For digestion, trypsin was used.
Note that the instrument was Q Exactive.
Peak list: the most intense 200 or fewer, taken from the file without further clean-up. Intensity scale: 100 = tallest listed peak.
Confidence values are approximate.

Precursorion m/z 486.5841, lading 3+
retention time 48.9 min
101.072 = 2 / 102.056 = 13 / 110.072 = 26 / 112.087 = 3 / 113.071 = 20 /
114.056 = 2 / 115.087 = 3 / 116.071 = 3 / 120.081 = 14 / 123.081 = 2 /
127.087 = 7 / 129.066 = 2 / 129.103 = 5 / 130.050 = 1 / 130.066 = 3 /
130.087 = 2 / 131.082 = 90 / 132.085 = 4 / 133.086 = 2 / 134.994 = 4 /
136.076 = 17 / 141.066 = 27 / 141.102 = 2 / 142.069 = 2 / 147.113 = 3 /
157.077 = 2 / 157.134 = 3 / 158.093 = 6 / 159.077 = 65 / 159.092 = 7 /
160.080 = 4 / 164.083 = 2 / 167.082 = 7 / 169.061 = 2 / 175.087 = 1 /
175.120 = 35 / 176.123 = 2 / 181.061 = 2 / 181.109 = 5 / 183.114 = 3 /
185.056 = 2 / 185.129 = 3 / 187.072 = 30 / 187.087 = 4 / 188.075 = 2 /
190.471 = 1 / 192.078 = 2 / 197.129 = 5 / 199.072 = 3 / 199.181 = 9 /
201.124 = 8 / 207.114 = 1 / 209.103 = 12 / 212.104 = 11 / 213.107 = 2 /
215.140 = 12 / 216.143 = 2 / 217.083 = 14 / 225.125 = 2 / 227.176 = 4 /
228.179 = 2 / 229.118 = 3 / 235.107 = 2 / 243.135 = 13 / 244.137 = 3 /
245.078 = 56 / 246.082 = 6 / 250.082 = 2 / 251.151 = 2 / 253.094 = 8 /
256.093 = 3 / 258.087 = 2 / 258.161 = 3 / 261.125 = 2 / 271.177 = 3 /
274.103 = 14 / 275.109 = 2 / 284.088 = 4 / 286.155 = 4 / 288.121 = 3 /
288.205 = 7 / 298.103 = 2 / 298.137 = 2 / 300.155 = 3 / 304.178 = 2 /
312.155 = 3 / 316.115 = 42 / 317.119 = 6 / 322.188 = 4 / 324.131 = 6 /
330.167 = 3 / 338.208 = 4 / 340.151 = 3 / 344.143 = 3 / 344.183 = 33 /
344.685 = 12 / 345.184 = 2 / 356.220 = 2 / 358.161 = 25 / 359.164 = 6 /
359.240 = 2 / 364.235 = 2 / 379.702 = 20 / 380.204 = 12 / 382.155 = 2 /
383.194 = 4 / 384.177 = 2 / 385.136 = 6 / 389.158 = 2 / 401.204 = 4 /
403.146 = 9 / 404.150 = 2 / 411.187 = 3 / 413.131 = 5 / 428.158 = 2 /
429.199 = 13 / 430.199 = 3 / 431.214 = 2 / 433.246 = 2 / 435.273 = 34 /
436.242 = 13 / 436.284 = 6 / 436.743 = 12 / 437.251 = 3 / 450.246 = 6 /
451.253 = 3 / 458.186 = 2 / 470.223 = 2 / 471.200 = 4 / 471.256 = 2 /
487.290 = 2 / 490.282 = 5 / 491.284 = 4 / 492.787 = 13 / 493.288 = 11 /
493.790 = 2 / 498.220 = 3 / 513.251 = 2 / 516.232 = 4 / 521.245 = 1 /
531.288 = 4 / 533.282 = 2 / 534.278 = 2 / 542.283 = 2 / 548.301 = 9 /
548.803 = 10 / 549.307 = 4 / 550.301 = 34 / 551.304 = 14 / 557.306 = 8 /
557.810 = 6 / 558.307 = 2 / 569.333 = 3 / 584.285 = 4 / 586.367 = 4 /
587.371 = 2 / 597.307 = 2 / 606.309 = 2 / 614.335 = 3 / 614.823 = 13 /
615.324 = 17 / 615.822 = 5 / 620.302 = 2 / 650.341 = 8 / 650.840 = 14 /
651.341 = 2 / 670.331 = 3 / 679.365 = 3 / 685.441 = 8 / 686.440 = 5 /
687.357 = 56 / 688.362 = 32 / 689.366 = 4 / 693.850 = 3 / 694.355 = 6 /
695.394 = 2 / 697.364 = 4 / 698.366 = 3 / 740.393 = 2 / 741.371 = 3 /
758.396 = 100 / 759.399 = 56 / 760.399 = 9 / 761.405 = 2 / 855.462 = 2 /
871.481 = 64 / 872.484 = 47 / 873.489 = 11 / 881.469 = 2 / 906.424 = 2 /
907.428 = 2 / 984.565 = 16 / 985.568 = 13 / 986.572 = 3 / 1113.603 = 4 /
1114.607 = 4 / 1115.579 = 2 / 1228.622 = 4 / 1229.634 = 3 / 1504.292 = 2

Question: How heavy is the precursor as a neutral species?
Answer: The expression (m/z − 1.00728) × 3 evaluates to 1456.730 Da.

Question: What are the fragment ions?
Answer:
175.120: y1 +R
288.205: y2 +L
435.273: y3 +F
550.301: y4 +D
687.357: y5 +H
344.183: y5²⁺
758.396: y6 +A
379.702: y6²⁺
871.481: y7 +L
436.242: y7²⁺
984.565: y8 +L
492.787: y8²⁺
1113.603: y9 +E
557.306: y9²⁺
1228.622: y10 +D
614.823: y10²⁺
650.341: y11²⁺ +A
693.850: y12²⁺ +S
159.077: b2 +AS
158.093: y1-NH3
271.177: y2-NH3
670.331: y5-NH3
740.393: y6-H2O
741.371: y6-NH3
548.301: y9-H2O²⁺
606.309: y10-NH3²⁺
141.066: b2-H2O
212.104: b3-H2O
131.082: a2
157.134: internal-LA-CO
181.109: internal-AH-CO
185.129: internal-LA
187.072: internal-AD
199.181: internal-LL-CO
209.103: internal-AH
215.140: internal-EL-CO
217.083: internal-DE-CO
225.125: internal-EL-H2O
227.176: internal-LL
243.135: internal-EL
245.078: internal-DE
253.094: internal-HD
256.093: internal-SAD-H2O
274.103: internal-SAD
298.103: internal-ADE-H2O
316.115: internal-ADE
322.188: internal-LAH
324.131: internal-AHD
338.208: internal-ELL-H2O
340.151: internal-DEL-H2O
356.220: internal-ELL
358.161: internal-DEL
403.146: internal-SADE
429.199: internal-ADEL
471.200: internal-AHDF
513.251: internal-HDFL
102.056: imm. E
110.072: imm. H
112.087: imm. R-NH3
120.081: imm. F
132.085: a2 isotope
142.069: b2-H2O isotope
160.080: b2 isotope
176.123: y1 isotope
188.075: internal-AD isotope
213.107: b3-H2O isotope
216.143: internal-EL-CO isotope
244.137: internal-EL isotope
246.082: internal-DE isotope
275.109: internal-SAD isotope
317.119: internal-ADE isotope
344.685: y5²⁺ isotope
345.184: y5²⁺ 2nd isotope
359.164: internal-DEL isotope
380.204: y6²⁺ isotope
404.150: internal-SADE isotope
430.199: internal-ADEL isotope
436.743: y7²⁺ isotope
493.288: y8²⁺ isotope
493.790: y8²⁺ 2nd isotope
548.803: y9-H2O²⁺ isotope
549.307: y9-H2O²⁺ 2nd isotope
551.304: y4 isotope
557.810: y9²⁺ isotope
558.307: y9²⁺ 2nd isotope
615.324: y10²⁺ isotope
615.822: y10²⁺ 2nd isotope
688.362: y5 isotope
689.366: y5 2nd isotope
759.399: y6 isotope
760.399: y6 2nd isotope
761.405: y6 3rd isotope
872.484: y7 isotope
873.489: y7 2nd isotope
985.568: y8 isotope
986.572: y8 2nd isotope
1114.607: y9 isotope
1229.634: y10 isotope

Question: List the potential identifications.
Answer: ASADELLAHDFLR
Match confidence: 99%
Lower-ranked matches: nothing close

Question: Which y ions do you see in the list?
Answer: y1, y2, y3, y4, y5, y6, y7, y8, y9, y10, y11 and y12.

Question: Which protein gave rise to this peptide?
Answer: non-specific serine/threonine protein kinase (FUG_LOCUS245029, A0A679NA85, Gibberella zeae), residues 820 to 832.

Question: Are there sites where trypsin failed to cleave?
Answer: Count: 0.